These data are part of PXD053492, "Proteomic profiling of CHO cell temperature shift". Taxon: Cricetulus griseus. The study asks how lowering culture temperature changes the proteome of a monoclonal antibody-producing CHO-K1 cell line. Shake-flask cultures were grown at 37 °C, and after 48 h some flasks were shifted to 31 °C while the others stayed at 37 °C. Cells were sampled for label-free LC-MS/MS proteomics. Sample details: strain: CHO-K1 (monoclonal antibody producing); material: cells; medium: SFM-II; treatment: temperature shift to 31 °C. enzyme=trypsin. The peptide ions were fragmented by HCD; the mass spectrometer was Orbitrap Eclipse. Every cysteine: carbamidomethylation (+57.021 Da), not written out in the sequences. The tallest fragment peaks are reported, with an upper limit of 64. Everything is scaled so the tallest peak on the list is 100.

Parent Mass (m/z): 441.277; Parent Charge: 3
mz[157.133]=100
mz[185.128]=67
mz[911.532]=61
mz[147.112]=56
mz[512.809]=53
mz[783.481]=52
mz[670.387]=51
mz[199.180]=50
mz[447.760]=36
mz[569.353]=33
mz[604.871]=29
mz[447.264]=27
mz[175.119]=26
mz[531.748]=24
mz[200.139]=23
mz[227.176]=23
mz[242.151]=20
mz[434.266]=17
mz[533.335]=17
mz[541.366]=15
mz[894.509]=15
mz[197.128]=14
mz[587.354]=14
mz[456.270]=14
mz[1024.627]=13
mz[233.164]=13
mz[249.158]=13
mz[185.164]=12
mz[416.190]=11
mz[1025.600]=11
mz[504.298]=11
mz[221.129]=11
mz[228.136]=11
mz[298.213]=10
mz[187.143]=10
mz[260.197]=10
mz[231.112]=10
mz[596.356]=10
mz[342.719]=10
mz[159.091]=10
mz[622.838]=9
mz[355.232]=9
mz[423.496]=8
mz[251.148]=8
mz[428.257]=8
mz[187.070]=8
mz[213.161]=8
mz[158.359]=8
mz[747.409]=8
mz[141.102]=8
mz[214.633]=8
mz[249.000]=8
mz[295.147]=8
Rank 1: LALIQLHVSSIK
ID confidence: 0.99
Modified residues: none; Molecular formula: C61H108N16O16; Share of listed intensity explained: 71%; Backbone bonds with an ion: 10 of 11; From protein: Omega-amidase NIT2 (Nit2, A0A9J7GYQ6); Residues: 26-37; Protein's organism: Cricetulus griseus
Ion assignments:
mz[157.133]=100 (a2)
mz[185.128]=67 (b2)
mz[911.532]=61 (y8)
mz[147.112]=56 (y1)
mz[512.809]=53 (y9++)
mz[783.481]=52 (y7)
mz[670.387]=51 (y6)
mz[199.180]=50 (int LI-CO)
mz[447.760]=36 (y8-NH3++)
mz[569.353]=33 (y10++)
mz[604.871]=29 (y11++)
mz[447.264]=27 (y8-H2O++)
mz[175.119]=26 (unassigned)
mz[531.748]=24 (unassigned)
mz[200.139]=23 (unassigned)
mz[227.176]=23 (int LI)
mz[242.151]=20 (int IQ)
mz[434.266]=17 (y4)
mz[533.335]=17 (y5)
mz[541.366]=15 (unassigned)
mz[894.509]=15 (y8-NH3)
mz[197.128]=14 (unassigned)
mz[587.354]=14 (unassigned)
mz[456.270]=14 (y8++)
mz[1024.627]=13 (y9)
mz[233.164]=13 (unassigned)
mz[249.158]=13 (unassigned)
mz[185.164]=12 (unassigned)
mz[416.190]=11 (unassigned)
mz[1025.600]=11 (unassigned)
mz[504.298]=11 (y9-NH3++)
mz[221.129]=11 (unassigned)
mz[228.136]=11 (unassigned)
mz[298.213]=10 (b3)
mz[187.143]=10 (unassigned)
mz[260.197]=10 (y2)
mz[231.112]=10 (unassigned)
mz[596.356]=10 (y11-NH3++)
mz[342.719]=10 (unassigned)
mz[159.091]=10 (unassigned)
mz[622.838]=9 (unassigned)
mz[355.232]=9 (int LIQ)
mz[423.496]=8 (unassigned)
mz[251.148]=8 (int LH)
mz[428.257]=8 (unassigned)
mz[187.070]=8 (unassigned)
mz[213.161]=8 (unassigned)
mz[158.359]=8 (unassigned)
mz[747.409]=8 (unassigned)
mz[141.102]=8 (unassigned)
mz[214.633]=8 (unassigned)
mz[249.000]=8 (unassigned)
mz[295.147]=8 (unassigned)